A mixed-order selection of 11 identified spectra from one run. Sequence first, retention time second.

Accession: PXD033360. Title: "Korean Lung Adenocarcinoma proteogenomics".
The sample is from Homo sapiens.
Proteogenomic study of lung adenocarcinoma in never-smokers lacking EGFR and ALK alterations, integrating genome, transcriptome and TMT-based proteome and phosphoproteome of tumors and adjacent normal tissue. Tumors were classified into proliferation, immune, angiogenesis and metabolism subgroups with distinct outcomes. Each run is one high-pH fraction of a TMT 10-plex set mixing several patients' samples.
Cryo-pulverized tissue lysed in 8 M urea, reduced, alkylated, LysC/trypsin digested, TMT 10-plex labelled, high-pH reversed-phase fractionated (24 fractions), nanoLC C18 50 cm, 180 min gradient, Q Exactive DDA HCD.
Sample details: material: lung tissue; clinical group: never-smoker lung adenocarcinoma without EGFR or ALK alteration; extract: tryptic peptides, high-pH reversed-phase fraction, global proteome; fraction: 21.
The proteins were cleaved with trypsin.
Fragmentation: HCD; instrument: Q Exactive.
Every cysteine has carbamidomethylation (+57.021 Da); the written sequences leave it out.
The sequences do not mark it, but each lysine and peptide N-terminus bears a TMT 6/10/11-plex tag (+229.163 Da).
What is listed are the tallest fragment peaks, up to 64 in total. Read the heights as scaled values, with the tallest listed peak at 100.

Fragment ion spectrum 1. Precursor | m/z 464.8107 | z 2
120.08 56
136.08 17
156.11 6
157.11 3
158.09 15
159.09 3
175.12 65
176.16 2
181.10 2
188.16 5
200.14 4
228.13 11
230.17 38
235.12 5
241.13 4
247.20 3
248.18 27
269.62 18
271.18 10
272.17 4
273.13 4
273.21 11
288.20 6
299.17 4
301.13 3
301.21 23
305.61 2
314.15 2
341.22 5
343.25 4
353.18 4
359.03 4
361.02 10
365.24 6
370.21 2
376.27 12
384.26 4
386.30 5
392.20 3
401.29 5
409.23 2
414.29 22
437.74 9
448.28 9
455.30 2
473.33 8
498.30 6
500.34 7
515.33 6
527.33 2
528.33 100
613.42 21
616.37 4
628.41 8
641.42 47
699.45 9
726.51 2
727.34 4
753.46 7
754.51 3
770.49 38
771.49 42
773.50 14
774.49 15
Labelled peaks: 528.33: b4 | 175.12: y1 | 641.42: b5 | 230.17: cleaved tag | 301.21: b1 | 414.29: b2 | 613.42: a5 | 158.09: y1-NH3 | 273.21: a1 | 228.13: int(LGG) | 271.18: y2-NH3 | 628.41: y6 | 500.34: a4 | 288.20: y2 | 515.33: y5 | 498.30: y5-NH3 | 401.29: y3 | 341.22: int(LGGL) | 386.30: a2 | 384.26: y3-NH3 | 157.11: y1-H2O
Best candidate: ALGGLLR
Confidence: probable
Alternatives: n/a
Elution time: 136.3 minutes

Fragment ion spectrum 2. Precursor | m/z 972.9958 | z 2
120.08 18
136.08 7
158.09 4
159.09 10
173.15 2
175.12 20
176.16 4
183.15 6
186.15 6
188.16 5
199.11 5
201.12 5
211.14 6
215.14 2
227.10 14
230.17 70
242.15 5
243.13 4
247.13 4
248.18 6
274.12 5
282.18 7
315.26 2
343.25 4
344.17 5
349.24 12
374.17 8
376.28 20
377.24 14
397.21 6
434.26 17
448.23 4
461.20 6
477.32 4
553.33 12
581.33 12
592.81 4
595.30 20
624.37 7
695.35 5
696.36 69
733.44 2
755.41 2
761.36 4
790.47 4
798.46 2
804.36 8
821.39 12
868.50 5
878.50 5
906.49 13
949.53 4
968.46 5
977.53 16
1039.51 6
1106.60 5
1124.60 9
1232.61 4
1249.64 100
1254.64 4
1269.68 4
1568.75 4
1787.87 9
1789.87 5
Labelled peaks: 1249.64: y10 | 230.17: cleaved tag | 696.36: b4 | 595.30: y4 | 175.12: y1 | 120.08: Imm-F | 434.26: b2 | 977.53: b7 | 227.10: int(PE) | 377.24: b1 | 906.49: b6 | 581.33: b3 | 553.33: a3 | 821.39: y6 | 349.24: a1 | 159.09: Imm-W | 1124.60: b8 | 804.36: y6-NH3 | 374.17: int(FPE) | 282.18: int(PLA) | 397.21: int(DPLA) | 461.20: int(PEFS) | 183.15: int(PL-CO) | 211.14: int(PL) | 1039.51: y8 | 878.50: a6 | 274.12: int(SW) | 968.46: y7 | 199.11: int(PE-CO) | 344.17: y2-NH3 | 1568.75: y13 | 949.53: a7 | 158.09: y1-NH3 | 448.23: y3 | 1232.61: y10-NH3
Best candidate: FGFDPLAFPEFSWR
Confidence: confident
Alternatives: n/a
Elution time: 180.9 minutes

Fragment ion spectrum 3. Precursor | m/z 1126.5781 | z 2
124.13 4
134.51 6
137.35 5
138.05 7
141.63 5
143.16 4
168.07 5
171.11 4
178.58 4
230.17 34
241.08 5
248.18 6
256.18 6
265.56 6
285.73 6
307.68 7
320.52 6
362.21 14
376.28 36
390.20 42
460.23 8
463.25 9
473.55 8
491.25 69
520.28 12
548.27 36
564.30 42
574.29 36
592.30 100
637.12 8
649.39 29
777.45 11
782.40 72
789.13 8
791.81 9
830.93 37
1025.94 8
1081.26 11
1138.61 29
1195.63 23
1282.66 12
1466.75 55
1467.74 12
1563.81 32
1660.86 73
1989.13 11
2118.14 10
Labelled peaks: 592.30: b3 | 1660.86: y13 | 782.40: y12^2 | 491.25: b2 | 1466.75: y11 | 564.30: a3 | 390.20: b1 | 830.93: y13^2 | 574.29: b3-H2O | 376.28: y1 | 230.17: cleaved tag | 1563.81: y12 | 1138.61: y7 | 649.39: y3 | 1195.63: y8 | 362.21: a1 | 1282.66: y9 | 777.45: y4 | 463.25: a2
Best candidate: CTTPPPSSGPTYQCLK
Confidence: confident
Alternatives: n/a
Elution time: 122.2 minutes

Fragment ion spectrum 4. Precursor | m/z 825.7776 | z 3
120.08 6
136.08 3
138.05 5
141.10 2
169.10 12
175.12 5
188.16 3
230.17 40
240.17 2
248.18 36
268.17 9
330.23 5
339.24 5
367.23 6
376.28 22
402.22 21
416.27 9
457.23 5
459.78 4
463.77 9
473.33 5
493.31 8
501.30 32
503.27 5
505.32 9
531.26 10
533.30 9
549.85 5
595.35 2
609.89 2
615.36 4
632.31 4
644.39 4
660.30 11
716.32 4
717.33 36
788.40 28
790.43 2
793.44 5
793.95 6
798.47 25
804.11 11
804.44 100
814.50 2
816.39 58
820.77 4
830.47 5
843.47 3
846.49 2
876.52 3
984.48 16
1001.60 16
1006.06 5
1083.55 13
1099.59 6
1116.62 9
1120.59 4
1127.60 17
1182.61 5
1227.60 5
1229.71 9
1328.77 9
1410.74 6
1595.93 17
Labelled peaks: 804.44: p-CH4SO^3 | 816.39: b6 | 230.17: cleaved tag | 717.33: b5 | 501.30: y7-CH4SO^2 | 788.40: a6 | 798.47: y13-CH4SO^2 | 376.28: y1 | 402.22: b2 | 1595.93: y13-CH4SO | 984.48: b8 | 1001.60: y7-CH4SO | 1083.55: b9 | 660.30: b4 | 531.26: b3 | 268.17: int(VPA) | 1116.62: y8-CH4SO | 416.27: y5^2 | 533.30: y7^2 | 1328.77: y10-CH4SO | 505.32: y2 | 367.23: int(VPAV) | 1410.74: b12 | 1182.61: b10 | 830.47: y13^2 | 503.27: a3 | 644.39: y3-NH3 | 632.31: a4 | 459.78: y6^2 | 595.35: int(PAVVID) | 814.50: y5-NH3
Best candidate: GDEEGVPAVVIDM(ox)SGLREK
Confidence: confident
Alternatives: n/a
Elution time: 144.9 minutes

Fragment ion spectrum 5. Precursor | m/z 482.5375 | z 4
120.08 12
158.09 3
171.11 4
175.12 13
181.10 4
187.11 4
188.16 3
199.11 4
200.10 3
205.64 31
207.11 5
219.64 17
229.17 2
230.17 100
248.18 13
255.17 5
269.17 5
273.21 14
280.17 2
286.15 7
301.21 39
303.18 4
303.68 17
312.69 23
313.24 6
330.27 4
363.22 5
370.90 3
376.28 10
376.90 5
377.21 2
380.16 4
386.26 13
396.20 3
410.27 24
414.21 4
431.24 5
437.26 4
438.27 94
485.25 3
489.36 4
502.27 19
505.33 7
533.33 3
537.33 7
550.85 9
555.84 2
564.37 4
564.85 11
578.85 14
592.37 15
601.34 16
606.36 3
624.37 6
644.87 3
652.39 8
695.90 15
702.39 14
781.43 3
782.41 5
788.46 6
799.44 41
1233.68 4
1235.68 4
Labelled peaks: 230.17: cleaved tag | 438.27: b2 | 799.44: y7 | 301.21: b1 | 410.27: a2 | 312.69: b4^2 | 502.27: y4 | 303.68: b4-H2O^2 | 219.64: b2^2 | 601.34: y5 | 592.37: int(SFK) | 695.90: y10^2 | 702.39: y6 | 578.85: y8^2 | 273.21: a1 | 175.12: y1 | 120.08: Imm-F | 564.85: b6^2 | 652.39: y9^2 | 505.33: int(FK) | 537.33: b3 | 286.15: y2-NH3 | 624.37: b4 | 376.90: b6^3 | 431.24: y3 | 269.17: b3^2 | 782.41: y7-NH3 | 181.10: int(PT-H2O) | 199.11: int(PT) | 171.11: int(VA) | 414.21: y3-NH3 | 303.18: y2 | 187.11: int(VS) | 781.43: y7-H2O | 158.09: y1-NH3 | 606.36: b4-H2O | 200.10: int(AQ) | 485.25: y4-NH3 | 377.21: b5-H2O^2 | 555.84: b6-H2O^2
Best candidate: AHVSFKPTVAQQR
Confidence: confident
Alternatives: n/a
Elution time: 98.1 minutes

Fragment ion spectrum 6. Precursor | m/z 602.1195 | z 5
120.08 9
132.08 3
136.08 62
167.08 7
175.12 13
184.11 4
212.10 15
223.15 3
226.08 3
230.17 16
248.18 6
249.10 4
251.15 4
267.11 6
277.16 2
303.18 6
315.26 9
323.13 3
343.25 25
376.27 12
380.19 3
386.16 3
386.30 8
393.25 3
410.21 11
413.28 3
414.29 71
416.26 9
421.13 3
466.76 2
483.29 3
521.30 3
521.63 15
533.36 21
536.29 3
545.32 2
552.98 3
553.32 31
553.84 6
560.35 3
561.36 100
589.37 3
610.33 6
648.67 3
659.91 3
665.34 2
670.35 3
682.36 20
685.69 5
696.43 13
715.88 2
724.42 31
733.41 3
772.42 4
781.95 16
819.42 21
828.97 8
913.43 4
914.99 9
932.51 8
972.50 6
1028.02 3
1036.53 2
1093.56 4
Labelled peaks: 561.36: b3 | 414.29: b2 | 136.08: Imm-Y | 553.32: y4 | 724.42: b4 | 343.25: b1 | 819.42: y6 | 533.36: a3 | 682.36: y5 | 230.17: cleaved tag | 212.10: int(PN) | 696.43: a4 | 175.12: y1 | 410.21: y6^2 | 914.99: y15^2 | 416.26: y3 | 315.26: a1 | 120.08: Imm-F | 932.51: y7 | 828.97: y13^2 | 386.30: a2 | 972.50: y16^2 | 267.11: int(HE) | 610.33: y15^3 | 303.18: y2 | 251.15: int(LH) | 249.10: int(HE-H2O) | 772.42: y12^2 | 1093.56: y18^2 | 184.11: int(PN-CO) | 223.15: int(LH-CO) | 536.29: y4-NH3 | 1028.02: y17-NH3^2 | 552.98: y13^3 | 648.67: y16^3 | 380.19: int(LHE) | 715.88: y11^2 | 277.16: y4^2 | 1036.53: y17^2 | 466.76: y7^2 | 665.34: y5-NH3
Best candidate: LAFYPNQDGDILRDQVLHEHIQR
Confidence: confident
Alternatives: n/a
Elution time: 147.4 minutes

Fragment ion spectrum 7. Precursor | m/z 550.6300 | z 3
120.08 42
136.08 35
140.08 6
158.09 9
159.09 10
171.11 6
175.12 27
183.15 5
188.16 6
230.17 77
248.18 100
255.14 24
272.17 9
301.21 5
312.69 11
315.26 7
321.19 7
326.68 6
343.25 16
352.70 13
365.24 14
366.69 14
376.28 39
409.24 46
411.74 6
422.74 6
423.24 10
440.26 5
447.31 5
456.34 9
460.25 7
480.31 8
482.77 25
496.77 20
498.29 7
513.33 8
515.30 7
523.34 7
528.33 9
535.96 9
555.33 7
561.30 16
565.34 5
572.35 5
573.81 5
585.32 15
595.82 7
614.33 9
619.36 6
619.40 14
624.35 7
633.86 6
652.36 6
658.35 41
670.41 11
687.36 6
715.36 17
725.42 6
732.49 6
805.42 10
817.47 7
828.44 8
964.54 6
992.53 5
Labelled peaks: 230.17: cleaved tag | 120.08: Imm-F | 658.35: y6 | 175.12: y1 | 255.14: y2-NH3 | 496.77: b5^2 | 715.36: b3-NH3 | 561.30: y5 | 366.69: b3^2 | 805.42: y7 | 159.09: Imm-W | 423.24: b4^2 | 158.09: y1-NH3 | 272.17: y2 | 828.44: b4-NH3 | 460.25: y4 | 595.82: b7^2 | 555.33: b2-NH3 | 964.54: a5 | 992.53: b5 | 572.35: b2
Best candidate: RWCLFPTSTPR
Confidence: confident
Alternatives: n/a
Elution time: 139.7 minutes

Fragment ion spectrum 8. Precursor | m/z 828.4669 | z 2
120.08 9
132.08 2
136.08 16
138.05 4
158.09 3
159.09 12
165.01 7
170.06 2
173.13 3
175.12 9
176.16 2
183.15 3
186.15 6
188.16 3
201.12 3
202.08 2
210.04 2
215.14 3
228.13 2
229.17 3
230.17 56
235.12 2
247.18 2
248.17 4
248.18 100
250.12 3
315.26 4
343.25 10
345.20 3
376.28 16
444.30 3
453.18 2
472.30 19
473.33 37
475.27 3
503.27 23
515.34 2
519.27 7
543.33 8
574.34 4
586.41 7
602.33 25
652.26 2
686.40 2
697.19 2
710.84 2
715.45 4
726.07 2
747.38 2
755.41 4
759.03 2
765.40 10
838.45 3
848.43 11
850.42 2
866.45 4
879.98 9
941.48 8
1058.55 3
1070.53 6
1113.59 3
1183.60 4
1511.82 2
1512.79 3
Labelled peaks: 230.17: cleaved tag | 473.33: y2 | 472.30: b2 | 376.28: y1 | 343.25: b1 | 941.48: b7 | 543.33: b3 | 586.41: y3 | 1070.53: b8 | 315.26: a1 | 755.41: b5 | 715.45: y4 | 1183.60: b9 | 444.30: a2 | 1113.59: y8 | 515.34: a3
Best candidate: LEAPDADELPK
Confidence: confident
Alternatives: n/a
Elution time: 143.0 minutes

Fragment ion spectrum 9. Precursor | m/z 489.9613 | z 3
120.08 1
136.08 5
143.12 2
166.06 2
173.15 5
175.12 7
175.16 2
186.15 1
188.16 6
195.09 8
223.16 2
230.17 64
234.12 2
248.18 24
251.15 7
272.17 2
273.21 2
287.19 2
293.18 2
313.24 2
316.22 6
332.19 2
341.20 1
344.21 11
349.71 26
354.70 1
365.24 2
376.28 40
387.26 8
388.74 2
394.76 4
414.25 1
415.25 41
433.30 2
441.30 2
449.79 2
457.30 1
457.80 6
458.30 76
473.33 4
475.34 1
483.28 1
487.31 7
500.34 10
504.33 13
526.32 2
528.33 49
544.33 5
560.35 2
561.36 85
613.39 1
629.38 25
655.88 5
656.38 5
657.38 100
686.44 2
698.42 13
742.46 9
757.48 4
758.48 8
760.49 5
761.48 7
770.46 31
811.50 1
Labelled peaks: 657.38: b5 | 561.36: y3 | 230.17: cleaved tag | 528.33: b4 | 415.25: b3 | 376.28: y1 | 770.46: b6 | 349.71: y4^2 | 629.38: a5 | 504.33: y2 | 698.42: y4 | 344.21: b2 | 500.34: a4 | 742.46: a6 | 195.09: int(HG) | 387.26: a3 | 251.15: int(LH) | 487.31: y2-NH3 | 316.22: a2 | 544.33: y3-NH3 | 287.19: b1 | 223.16: int(LH-CO) | 811.50: y5 | 341.20: y4-NH3^2
Best candidate: GGALELHGQK
Confidence: confident
Alternatives: n/a
Elution time: 98.5 minutes

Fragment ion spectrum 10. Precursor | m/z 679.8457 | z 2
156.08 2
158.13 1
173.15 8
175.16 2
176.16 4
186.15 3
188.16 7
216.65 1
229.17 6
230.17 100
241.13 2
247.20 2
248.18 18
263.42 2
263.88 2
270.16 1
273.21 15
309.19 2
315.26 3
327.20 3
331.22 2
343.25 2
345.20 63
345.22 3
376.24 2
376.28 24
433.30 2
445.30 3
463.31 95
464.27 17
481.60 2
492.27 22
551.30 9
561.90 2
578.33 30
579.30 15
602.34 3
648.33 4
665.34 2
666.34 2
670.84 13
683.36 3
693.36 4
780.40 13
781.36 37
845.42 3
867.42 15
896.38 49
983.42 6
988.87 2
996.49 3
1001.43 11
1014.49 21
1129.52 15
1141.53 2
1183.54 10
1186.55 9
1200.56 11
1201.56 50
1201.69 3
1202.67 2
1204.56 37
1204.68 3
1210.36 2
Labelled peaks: 230.17: cleaved tag | 463.31: y2 | 345.20: b1 | 896.38: b6 | 781.36: b5 | 578.33: y3 | 376.28: y1 | 492.27: b2 | 1014.49: y7 | 464.27: a2 | 867.42: y6 | 579.30: b3 | 670.84: p-H2O^2 | 780.40: y5 | 551.30: a3 | 983.42: b7 | 693.36: y4 | 996.49: y7-H2O | 445.30: y2-H2O | 666.34: b4
Best candidate: DFSSDDSK
Confidence: confident
Alternatives: n/a
Elution time: 104.3 minutes

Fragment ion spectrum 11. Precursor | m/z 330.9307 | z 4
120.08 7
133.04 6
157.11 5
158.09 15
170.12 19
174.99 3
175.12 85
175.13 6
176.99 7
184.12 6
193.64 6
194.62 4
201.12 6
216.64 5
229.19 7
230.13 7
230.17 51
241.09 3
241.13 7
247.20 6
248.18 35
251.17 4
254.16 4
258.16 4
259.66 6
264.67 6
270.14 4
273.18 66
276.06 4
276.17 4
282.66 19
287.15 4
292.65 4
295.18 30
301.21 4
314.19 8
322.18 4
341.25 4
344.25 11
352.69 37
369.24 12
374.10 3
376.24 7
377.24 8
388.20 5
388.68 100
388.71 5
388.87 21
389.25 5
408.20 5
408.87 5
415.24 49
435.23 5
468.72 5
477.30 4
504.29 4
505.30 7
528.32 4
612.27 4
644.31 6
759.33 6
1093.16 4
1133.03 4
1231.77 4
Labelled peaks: 388.68: b4^2 | 175.12: y1 | 273.18: y4^2 | 230.17: cleaved tag | 415.24: y3-NH3 | 158.09: y1-NH3 | 314.19: y2-NH3 | 133.04: Imm-C(cam) | 644.31: b3-NH3 | 759.33: b4-NH3 | 264.67: y4-NH3^2 | 193.64: b1^2 | 157.11: y1-H2O | 216.64: y3^2 | 388.20: y6^2 | 528.32: y4-NH3 | 322.18: y5-NH3^2 | 276.06: int(CD) | 258.16: int(TR)
Best candidate: RCDDLTRR
Confidence: confident
Alternatives: n/a
Elution time: 63.9 minutes